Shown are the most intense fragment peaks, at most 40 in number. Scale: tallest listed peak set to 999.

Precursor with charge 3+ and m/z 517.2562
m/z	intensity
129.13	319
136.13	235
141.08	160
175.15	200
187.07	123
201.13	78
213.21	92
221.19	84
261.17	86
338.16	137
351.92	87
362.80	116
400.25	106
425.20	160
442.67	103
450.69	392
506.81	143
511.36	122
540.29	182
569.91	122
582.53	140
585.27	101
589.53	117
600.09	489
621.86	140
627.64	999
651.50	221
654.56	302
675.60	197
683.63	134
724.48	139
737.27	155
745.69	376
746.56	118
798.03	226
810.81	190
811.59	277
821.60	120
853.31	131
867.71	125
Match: EAHISC(cam)GAALDHLR
Match probability: 0.99
Alternatives: -
Modifications: carbamidomethylation on C6; Molecular formula: C64H104N22O21S; Mass error: +0.0 ppm; Intensity explained: 27%; Bonds covered: 7 of 13; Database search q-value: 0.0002; Observed mass: 1548.747 Da
Ions assigned: 450.69 = y(12)+++, 175.15 = y(1)+, 675.60 = y(12)++, 540.29 = y(4)+, 425.20 = y(3)+, 737.27 = b(7)-H2O+, 506.81 = y(9)++, 724.48 = y(6)+, 338.16 = b(3)+, 511.36 = precursor-H2O+++, 362.80 = y(6)++, 213.21 = y(3)++, 201.13 = b(2)+

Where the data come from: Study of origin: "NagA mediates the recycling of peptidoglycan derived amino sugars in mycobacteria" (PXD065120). The sample originates from Mycolicibacterium smegmatis. Enzymatic digestion was performed using trypsin. Source instrument: Orbitrap Fusion. Low-resolution MS/MS; allow 0.5 m/z on fragment masses.